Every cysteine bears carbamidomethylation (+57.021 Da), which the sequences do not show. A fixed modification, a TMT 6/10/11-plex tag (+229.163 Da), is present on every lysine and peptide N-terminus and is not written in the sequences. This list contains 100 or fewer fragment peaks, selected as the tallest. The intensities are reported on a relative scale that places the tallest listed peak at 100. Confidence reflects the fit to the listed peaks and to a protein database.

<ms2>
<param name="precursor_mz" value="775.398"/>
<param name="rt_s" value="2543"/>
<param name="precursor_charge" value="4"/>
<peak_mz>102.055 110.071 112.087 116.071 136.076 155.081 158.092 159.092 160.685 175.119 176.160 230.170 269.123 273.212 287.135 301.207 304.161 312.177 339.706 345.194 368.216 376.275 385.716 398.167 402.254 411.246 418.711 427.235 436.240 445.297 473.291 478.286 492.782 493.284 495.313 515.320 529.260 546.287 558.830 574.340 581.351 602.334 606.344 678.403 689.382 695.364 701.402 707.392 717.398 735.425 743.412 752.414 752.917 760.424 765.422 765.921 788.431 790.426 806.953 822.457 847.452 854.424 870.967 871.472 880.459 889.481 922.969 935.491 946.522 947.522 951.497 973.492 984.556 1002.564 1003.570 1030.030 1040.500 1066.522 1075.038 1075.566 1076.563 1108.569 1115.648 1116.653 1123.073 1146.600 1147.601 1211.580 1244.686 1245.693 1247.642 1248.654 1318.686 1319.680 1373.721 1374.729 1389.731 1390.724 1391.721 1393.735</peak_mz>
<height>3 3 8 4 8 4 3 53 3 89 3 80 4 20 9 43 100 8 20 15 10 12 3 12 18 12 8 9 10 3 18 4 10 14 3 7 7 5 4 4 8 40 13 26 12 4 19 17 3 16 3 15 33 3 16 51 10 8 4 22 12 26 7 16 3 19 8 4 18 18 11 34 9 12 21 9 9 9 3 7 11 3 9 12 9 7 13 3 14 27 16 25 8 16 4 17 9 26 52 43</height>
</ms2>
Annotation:
- y_1 +R, 175.119
- y_2 +H, 312.177
- y_3 +V, 411.246
- y_5 +GI, 581.351
- y_6 +P, 678.403
- y_6^2, 339.706
- y_7 +G, 735.425
- y_7^2, 368.216
- y_8 +S, 822.457
- y_9 +E, 951.497
- y_10 +D, 1066.522
- y_14^2, 922.969
- y_15^2 +T, 973.492
- y_16^2 +I, 1030.030
- y_17^2 +W, 1123.073
- b_2 +TF, 478.286
- b_3 +Q, 606.344
- b_4 +T, 707.392
- b_5 +M(ox), 854.424
- b_6 +W, 1040.500
- b_10^2, 870.967
- b_11^2 +E, 935.491
- y_1-17, 158.092
- y_11-18, 1211.580
- b_4-18, 689.382
- b_5-64, 790.426
- internal TKEE, 717.398
- immonium E, 102.055
- immonium H, 110.071
- immonium R-17, 112.087
- immonium Y, 136.076
- immonium W, 159.092
- cleaved tag, 230.170
Best hit: TFQTM(ox)WITKEEYDESGPGIVHR (0.99)
Formula: C133[13C]8H214N32[15N]2O42S
Peptide ends: one end was not made by the enzyme

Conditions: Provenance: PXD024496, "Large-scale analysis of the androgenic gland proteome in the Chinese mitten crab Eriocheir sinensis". The sample comes from Eriocheir sinensis. Androgenic glands ground in liquid nitrogen, sonicated in lysis buffer, proteins digested; peptides likely fractionated and analysed by LC-MS/MS on a Q Exactive HF. The sample: material: androgenic gland. Proteins were subjected to digestion with trypsin. Fragmentation by HCD; spectra measured on Q Exactive HF.